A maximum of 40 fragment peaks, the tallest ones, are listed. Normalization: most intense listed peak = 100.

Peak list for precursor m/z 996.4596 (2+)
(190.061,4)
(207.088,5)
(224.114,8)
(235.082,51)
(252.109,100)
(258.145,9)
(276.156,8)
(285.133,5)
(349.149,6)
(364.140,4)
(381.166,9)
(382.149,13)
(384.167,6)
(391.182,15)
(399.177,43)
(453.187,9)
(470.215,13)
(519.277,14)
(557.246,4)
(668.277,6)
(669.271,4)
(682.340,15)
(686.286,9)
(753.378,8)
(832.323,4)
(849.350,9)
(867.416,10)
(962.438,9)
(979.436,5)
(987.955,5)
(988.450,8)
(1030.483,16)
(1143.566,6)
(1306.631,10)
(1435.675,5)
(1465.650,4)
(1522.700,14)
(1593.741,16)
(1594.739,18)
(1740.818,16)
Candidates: {"NHFASEYIYNAYKDEK": "confident"}
Modified residues: none | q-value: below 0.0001 | Observed mass: 1990.905 Da | Order not fixed by the main ion series: N1-H2, E15-K16
Matched peaks: y2 276.16, y3 391.18, y4 519.28, y5 682.34, y6 753.38, y7 867.42, y8 1030.48, y9 1143.57, y10 1306.63, y11 1435.68, y12 1522.70, y13 1593.74, y14 1740.82, b2 252.11, b3 399.18, b4 470.22, b5 557.25, b6 686.29, b7 849.35, b8 962.44, y2-H2O 258.15, b2-NH3 235.08, b3-H2O 381.17, b3-NH3 382.15, b4-NH3 453.19, b6-H2O 668.28, b7-NH3 832.32, a2 224.11, p-NH3++ 987.96, HF internal 285.13, YNA internal 349.15, p-NH3++ isotope 988.45, y13 isotope 1594.74

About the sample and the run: Species sampled: Salmonella enterica subsp. enterica serovar Cerro. Digestion of the proteins employed trypsin. Spectra were acquired on Q Exactive.